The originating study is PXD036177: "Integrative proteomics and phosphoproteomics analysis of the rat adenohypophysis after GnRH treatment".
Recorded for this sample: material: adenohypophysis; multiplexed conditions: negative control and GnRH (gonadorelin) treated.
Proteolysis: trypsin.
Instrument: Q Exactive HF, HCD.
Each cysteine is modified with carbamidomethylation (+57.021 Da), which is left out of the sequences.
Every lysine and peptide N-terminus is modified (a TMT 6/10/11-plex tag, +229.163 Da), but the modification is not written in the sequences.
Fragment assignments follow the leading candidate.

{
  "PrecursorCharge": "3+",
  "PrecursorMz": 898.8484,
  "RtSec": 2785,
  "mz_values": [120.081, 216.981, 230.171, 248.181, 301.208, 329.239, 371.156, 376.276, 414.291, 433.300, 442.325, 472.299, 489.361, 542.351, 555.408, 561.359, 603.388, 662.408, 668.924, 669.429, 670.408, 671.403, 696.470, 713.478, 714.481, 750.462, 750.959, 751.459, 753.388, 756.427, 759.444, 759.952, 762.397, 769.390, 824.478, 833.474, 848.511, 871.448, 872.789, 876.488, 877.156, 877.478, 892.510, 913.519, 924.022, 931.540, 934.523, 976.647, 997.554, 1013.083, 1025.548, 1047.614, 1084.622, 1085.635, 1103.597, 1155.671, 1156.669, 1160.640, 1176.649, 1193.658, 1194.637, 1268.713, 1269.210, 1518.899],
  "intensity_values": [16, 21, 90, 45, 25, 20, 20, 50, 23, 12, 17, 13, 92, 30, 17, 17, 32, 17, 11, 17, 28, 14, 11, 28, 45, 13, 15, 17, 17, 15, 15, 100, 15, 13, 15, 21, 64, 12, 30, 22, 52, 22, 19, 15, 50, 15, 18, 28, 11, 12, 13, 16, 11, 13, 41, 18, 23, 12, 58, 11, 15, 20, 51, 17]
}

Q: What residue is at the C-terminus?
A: Lysine, i.e. K.

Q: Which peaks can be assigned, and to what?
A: 376.276 is y(1) +K | 489.361 is y(2) +L | 751.459 is y(4) +FD | 848.511 is y(5) +P | 603.388 is y(6)^2 +K | 1518.899 is y(9) +PSE | 759.952 is y(9)^2 | 824.478 is y(10)^2 +E | 931.540 is y(12)^2 +TL | 301.208 is b(1) +A | 414.291 is b(2) +L | 542.351 is b(3) +Q | 670.408 is b(4) +Q | 833.474 is b(5) +Y | 934.523 is b(6) +T | 1047.614 is b(7) +L | 1176.649 is b(8) +E | 924.022 is b(12)^2 | 1103.597 is b(15)^2 +PFD | 120.081 is imm F | 230.171 is whole tag

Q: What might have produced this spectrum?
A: ALQQYTLEPSEKPFDLK
Confidence: confident
Runners-up: none in contention

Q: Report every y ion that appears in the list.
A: y1, y2, y4, y5, y6, y9, y10 and y12.

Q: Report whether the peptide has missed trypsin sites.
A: None were missed.

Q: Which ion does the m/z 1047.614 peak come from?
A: m/z 1047.614: b(7), the first 7 residues (ALQQYTL), charge 1+.